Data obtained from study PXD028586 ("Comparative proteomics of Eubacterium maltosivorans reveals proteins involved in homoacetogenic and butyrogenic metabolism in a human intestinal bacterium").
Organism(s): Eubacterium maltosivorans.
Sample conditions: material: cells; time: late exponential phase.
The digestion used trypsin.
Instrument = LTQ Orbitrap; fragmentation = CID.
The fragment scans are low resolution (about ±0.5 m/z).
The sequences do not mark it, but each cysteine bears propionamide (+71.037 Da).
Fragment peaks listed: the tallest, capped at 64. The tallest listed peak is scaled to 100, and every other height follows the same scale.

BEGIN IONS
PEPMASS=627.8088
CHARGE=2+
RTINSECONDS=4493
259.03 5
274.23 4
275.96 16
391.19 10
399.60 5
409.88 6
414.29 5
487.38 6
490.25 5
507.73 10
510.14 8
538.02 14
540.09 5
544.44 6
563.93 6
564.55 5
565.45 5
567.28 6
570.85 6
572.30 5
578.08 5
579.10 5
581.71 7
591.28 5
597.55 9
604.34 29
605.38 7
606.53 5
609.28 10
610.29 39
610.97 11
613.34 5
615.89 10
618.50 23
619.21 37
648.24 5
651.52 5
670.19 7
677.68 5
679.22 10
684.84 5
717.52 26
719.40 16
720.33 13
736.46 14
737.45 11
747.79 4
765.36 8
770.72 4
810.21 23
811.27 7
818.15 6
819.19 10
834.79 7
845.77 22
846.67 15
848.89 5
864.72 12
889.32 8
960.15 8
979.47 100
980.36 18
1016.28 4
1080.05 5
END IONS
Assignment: FQDFINSEVR - 99%
Chemical formula: C56H83N15O18 | Theoretical neutral mass: 1253.6041 Da | Precursor error: -0.8 ppm | Backbone bonds with an ion: 6 of 9 | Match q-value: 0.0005 | Protein: Pyruvate:ferredoxin oxidoreductase (nifJ, A0A4P9C5U9) | Location: 1131-1140 | Organism: Eubacterium maltosivorans | Neutral mass: 1253.603 Da
Assignments: 259.03: b2-NH3+; 274.23: y2+; 275.96: b2+; 391.19: b3+; 490.25: y4+; 538.02: b4+; 604.34: y5+; 605.38: y5+ 13C; 619.21: precursor-H2O++; 651.52: b5+; 717.52: y6+; 765.36: b6+; 864.72: y7+; 979.47: y8+; 980.36: y8+ 13C